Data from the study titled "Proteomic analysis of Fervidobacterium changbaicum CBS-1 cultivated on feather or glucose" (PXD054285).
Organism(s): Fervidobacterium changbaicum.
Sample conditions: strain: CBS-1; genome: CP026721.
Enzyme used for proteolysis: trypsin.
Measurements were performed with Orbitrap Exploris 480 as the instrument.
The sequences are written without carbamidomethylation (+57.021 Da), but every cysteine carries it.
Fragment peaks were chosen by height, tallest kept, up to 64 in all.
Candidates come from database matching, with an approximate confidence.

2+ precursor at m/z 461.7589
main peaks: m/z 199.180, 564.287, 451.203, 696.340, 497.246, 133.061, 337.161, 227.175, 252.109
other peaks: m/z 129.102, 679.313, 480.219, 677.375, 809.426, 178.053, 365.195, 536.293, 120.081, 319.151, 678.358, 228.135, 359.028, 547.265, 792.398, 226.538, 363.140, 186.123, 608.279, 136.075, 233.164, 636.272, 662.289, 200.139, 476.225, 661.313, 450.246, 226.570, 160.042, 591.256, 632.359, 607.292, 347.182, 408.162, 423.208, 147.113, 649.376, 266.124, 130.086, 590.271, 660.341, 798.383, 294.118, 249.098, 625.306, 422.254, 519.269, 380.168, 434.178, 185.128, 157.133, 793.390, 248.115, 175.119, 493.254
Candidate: IIAQHNLN
Confidence: confident
Calculated mass: 921.5032 Da | Precursor error: +0.0 ppm | Share of listed intensity explained: 67% | Backbone bonds with an ion: 6 of 7 | Organism: Fervidobacterium changbaicum | Peptide ends: one end was not made by the enzyme
Peak annotations:
* 133.061 = y1
* 157.133 = IA-CO internal
* 185.128 = IA internal
* 199.180 = a2
* 227.175 = b2
* 228.135 = y2-H2O
* 252.109 = HN internal
* 266.124 = QH internal
* 337.161 = AQH internal
* 365.195 = HNL internal
* 380.168 = QHN internal
* 450.246 = IAQH internal
* 451.203 = AQHN internal
* 480.219 = y4-NH3
* 493.254 = QHNL internal
* 497.246 = y4
* 608.279 = y5-NH3
* 625.306 = y5
* 649.376 = a6
* 660.341 = b6-NH3
* 677.375 = b6
* 679.313 = y6-NH3
* 696.340 = y6
* 792.398 = y7-NH3
* 809.426 = y7